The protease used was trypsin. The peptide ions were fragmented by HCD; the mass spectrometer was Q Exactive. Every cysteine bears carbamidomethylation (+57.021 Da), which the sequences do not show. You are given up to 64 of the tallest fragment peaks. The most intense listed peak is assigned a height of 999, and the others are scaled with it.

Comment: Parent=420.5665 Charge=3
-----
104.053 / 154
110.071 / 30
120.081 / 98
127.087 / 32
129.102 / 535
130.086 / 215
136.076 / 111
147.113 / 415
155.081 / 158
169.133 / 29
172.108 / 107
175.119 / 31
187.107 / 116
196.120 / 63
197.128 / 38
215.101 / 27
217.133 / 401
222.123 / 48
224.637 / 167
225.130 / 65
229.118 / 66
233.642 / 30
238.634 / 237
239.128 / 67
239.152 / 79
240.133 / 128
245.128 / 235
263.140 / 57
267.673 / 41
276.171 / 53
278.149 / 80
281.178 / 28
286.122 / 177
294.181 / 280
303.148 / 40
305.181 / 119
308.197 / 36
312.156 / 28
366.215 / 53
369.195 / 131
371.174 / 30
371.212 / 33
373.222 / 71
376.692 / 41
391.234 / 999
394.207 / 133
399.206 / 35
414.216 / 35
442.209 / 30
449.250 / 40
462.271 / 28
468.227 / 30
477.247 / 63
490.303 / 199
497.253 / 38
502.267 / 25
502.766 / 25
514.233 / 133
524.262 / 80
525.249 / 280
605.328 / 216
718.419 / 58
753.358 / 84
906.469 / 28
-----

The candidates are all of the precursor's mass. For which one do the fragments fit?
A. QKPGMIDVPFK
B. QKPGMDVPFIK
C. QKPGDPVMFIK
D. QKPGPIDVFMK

Pick A, QKPGMIDVPFK.

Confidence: 0.99
Peak assignments:
| m/z | ion |
|---|---|
| 104.053 | imm(M) |
| 120.081 | b2-H2O(2+) |
| 127.087 | int. PG-CO |
| 129.102 | y1-H2O |
| 130.086 | y1-NH3 |
| 147.113 | y1 |
| 155.081 | int. PG |
| 169.133 | int. VP-CO |
| 187.107 | int. DV-CO |
| 196.120 | y3(2+) |
| 197.128 | int. VP |
| 215.101 | int. DV |
| 217.133 | int. PF-CO |
| 229.118 | int. ID |
| 239.152 | b2-H2O |
| 240.133 | b2-NH3 |
| 245.128 | int. PF |
| 276.171 | y2-H2O |
| 286.122 | int. PGM |
| 294.181 | y2 |
| 312.156 | int. DVP |
| 373.222 | y3-H2O |
| 376.692 | b7-H2O(2+) |
| 391.234 | y3 |
| 394.207 | b4-NH3 |
| 399.206 | int. PGMI |
| 414.216 | int. KPGM |
| 490.303 | y4 |
| 502.267 | y9(2+) |
| 502.766 | y9(2+) isotope |
| 514.233 | int. PGMID |
| 524.262 | b5-H2O |
| 525.249 | b5-NH3 |
| 605.328 | y5 |
| 718.419 | y6 |
| 753.358 | b7-NH3 |
| 906.469 | y8 |